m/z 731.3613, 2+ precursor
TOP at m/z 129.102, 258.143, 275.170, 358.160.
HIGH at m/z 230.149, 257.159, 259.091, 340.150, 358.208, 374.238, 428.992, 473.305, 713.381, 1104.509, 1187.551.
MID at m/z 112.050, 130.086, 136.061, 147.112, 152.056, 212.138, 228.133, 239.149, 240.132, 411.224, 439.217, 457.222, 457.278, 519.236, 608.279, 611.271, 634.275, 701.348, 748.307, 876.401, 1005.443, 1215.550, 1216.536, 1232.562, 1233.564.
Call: TKQVEKNDEDQK - confident
Mods: none
Chemical formula: C59H100N18O25
Theoretical neutral mass: 1460.7107 Da
Precursor error: -1.8 ppm
Backbone bonds with an ion: 8 of 11
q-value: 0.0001
Measured neutral mass: 1460.708 Da
Fragment ions:
y1: 147.11
y2: 275.17
y4: 519.24
y6: 748.31
y7: 876.40
y8: 1005.44
y9: 1104.51
y10: 1232.56
b2: 230.15
b3: 358.21
b4: 457.28
b10: 1187.55
y1-H2O: 129.10
y1-NH3: 130.09
y2-H2O: 257.16
y2-NH3: 258.14
y10-NH3: 1215.55
y10-NH3^2+: 608.28
b2-H2O: 212.14
internal-QV: 228.13
y10 isotope: 1233.56

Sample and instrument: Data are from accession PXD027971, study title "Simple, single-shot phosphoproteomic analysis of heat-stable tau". The study covers Macaca mulatta and Rattus norvegicus. Proteins were digested with trypsin. Instrument for these spectra: Q Exactive.